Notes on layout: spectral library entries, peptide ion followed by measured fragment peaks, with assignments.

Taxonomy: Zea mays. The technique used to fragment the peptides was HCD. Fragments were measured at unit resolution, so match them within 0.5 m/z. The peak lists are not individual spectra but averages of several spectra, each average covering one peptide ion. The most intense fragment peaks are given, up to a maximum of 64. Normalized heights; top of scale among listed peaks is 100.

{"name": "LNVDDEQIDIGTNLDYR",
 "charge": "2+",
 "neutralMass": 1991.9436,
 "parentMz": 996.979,
 "ions": {"129.19": 12, "130.18": 11, "136.16": [11, "imm Y"], "159.00": 11, "175.17": [27, "y1"], "183.15": 20, "185.15": 12, "199.02": 11, "201.19": 13, "211.18": [11, "b2-NH3"], "214.20": 15, "228.13": [67, "b2"], "240.25": 11, "245.15": 12, "261.21": 11, "329.11": 12, "338.16": [100, "y2"], "339.17": 31, "373.10": 17, "438.36": 12, "453.30": [13, "y3"], "466.25": 11, "486.30": 11, "488.27": 11, "501.40": 10, "557.31": [12, "b5"], "587.22": 14, "601.33": 10, "646.62": 11, "686.34": [16, "b6"], "715.41": 13, "728.67": 15, "743.44": 15, "744.47": 12, "781.56": [15, "y6"], "794.54": 11, "796.60": 10, "797.51": 10, "814.36": [18, "b7"], "815.39": [11, "b7 isotope"], "838.45": [95, "y7"], "839.47": [43, "y7 isotope"], "911.70": 14, "912.63": 10, "927.59": [14, "b8"], "949.27": 12, "951.52": [46, "y8"], "952.52": 40, "979.62": 14, "1042.55": [11, "b9"], "1048.56": [14, "y9-H2O"], "1066.53": [90, "y9"], "1067.58": [40, "y9 isotope"], "1179.65": [34, "y10"], "1180.64": 34, "1181.81": 12, "1290.70": [17, "y11-NH3"], "1307.78": [25, "y11"], "1308.80": [18, "y11 isotope"], "1436.85": [12, "y12"], "1551.79": [11, "y13"], "1552.84": [12, "y13 isotope"], "1666.86": [18, "y14"], "1667.85": [13, "y14 isotope"]}}
Reliability: 99%

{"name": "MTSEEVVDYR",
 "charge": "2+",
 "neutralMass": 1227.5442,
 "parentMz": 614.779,
 "ions": {"129.34": 19, "130.13": 8, "136.03": [14, "imm Y"], "143.14": 4, "147.11": 15, "157.15": [7, "y1-H2O"], "158.15": 6, "159.17": 5, "160.10": 52, "171.12": 8, "173.10": 4, "175.14": [20, "y1"], "185.15": 5, "187.12": 7, "189.16": 9, "199.19": 6, "205.11": [26, "a2"], "213.15": 6, "215.13": [10, "b2-H2O"], "217.23": 12, "233.20": [16, "b2"], "244.07": 6, "258.25": 5, "259.11": 6, "276.22": 4, "284.16": 7, "302.16": [12, "b3-H2O"], "321.21": [5, "y2-NH3"], "328.17": 7, "338.23": [100, "y2"], "339.24": 13, "340.39": 4, "341.26": 7, "346.15": 9, "419.17": 4, "427.17": 6, "445.33": 5, "447.25": 4, "453.33": [14, "y3"], "464.21": 5, "473.30": 4, "501.32": 5, "531.36": 5, "542.31": 6, "552.37": [25, "y4"], "605.57": 6, "651.44": [31, "y5"], "652.39": [5, "y5 isotope"], "677.53": 4, "702.37": 8, "710.53": 7, "711.57": 5, "713.46": 6, "762.44": [6, "y6-H2O"], "780.47": [35, "y6"], "781.54": [12, "y6 isotope"], "815.57": 5, "891.55": 4, "909.55": [20, "y7"], "910.57": [6, "y7 isotope"], "996.53": [69, "y8"], "997.53": [22, "y8 isotope"], "1097.58": [24, "y9"], "1098.64": [8, "y9 isotope"]}}
Reliability: 99%

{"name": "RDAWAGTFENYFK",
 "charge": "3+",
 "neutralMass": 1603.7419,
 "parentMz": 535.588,
 "ions": {"129.45": 47, "130.18": [43, "y1-NH3"], "136.00": [88, "imm Y"], "137.39": 27, "141.25": 17, "147.19": [28, "y1"], "159.09": [42, "imm W"], "172.13": [23, "b3^2"], "175.17": 22, "187.14": 15, "217.22": 73, "235.18": 19, "245.15": 18, "251.24": 27, "272.18": [26, "b2"], "278.20": 18, "283.19": 21, "288.24": 26, "294.20": [34, "y2"], "343.20": [33, "b3"], "371.26": 19, "372.26": 43, "373.22": 14, "400.32": 16, "430.49": 38, "443.35": 16, "457.32": [18, "y3"], "471.33": 31, "474.36": 32, "494.45": 19, "501.37": [24, "a4"], "502.40": 14, "529.37": [63, "b4"], "530.33": [19, "b4 isotope"], "555.40": 14, "566.45": 21, "571.35": [25, "y4"], "572.39": 37, "576.43": 27, "587.47": 21, "598.43": 28, "600.39": [31, "b5"], "647.54": [25, "b11-H2O^2"], "653.40": 14, "657.42": [39, "b6"], "658.36": [15, "b6 isotope"], "677.42": 15, "682.43": [16, "y5-H2O"], "700.46": [53, "y5"], "701.45": [20, "y5 isotope"], "713.47": 40, "714.48": 19, "734.57": 20, "740.48": [17, "b7-H2O"], "758.53": [16, "b7"], "769.62": 18, "826.54": 100, "827.56": 21, "828.57": 22, "847.50": [28, "y6"], "848.47": [17, "y6 isotope"], "939.70": 14, "957.60": 16, "987.49": 17}}
Reliability: 99%